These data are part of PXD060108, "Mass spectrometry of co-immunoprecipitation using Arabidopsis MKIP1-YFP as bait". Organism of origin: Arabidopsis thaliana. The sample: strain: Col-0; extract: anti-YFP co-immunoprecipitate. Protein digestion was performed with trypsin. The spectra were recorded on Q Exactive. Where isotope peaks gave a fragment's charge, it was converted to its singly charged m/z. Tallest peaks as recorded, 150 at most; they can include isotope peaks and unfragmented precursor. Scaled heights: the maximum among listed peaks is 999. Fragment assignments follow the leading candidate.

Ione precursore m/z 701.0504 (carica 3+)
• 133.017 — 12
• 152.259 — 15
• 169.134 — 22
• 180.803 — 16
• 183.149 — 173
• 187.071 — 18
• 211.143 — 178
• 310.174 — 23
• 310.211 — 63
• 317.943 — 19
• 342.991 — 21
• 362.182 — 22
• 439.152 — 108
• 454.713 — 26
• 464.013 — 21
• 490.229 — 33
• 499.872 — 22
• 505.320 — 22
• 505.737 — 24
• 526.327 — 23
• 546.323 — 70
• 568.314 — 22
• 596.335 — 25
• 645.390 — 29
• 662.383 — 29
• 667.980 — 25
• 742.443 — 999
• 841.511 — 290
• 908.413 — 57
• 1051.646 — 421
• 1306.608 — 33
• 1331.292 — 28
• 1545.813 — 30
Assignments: 183.149 (internal PI-CO); 187.071 (internal AD); 211.143 (internal PI); 310.211 (internal PIV); 526.327 (y10++); 546.323 (y5+); 596.335 (internal PVSAQL); 645.390 (y6+); 742.443 (y7+); 841.511 (y8+); 908.413 (b8+); 1051.646 (y10+)
Leading candidate: FIM(+15.99)NTVADAAPIVPVSAQLK
Probability correct: 0.90
Not ruled out: n/a
Bond coverage: 6 of 19 | Stretches of unproven order: F1-D8, P11-I12, S16-K20